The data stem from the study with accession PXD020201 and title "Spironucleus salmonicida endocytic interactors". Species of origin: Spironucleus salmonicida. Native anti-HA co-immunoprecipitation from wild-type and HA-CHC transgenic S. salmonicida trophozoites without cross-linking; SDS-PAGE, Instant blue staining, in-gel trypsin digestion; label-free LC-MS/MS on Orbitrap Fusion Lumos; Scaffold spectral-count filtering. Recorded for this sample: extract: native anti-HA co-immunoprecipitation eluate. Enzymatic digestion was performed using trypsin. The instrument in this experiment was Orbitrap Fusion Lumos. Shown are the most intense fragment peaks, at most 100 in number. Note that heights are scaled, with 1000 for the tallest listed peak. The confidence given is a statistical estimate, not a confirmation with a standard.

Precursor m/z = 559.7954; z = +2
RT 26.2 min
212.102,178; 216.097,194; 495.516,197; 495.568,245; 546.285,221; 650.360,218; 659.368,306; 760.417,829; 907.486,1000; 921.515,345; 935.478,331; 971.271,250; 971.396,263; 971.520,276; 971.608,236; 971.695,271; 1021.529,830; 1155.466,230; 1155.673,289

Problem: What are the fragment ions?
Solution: y(4) (546.285) | y(5) (659.368) | y(6) (760.417) | y(7) (907.486) | y(8) (1021.529) | b(2) (212.102)

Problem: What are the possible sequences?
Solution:
#1 PNFTIEEIR (99%)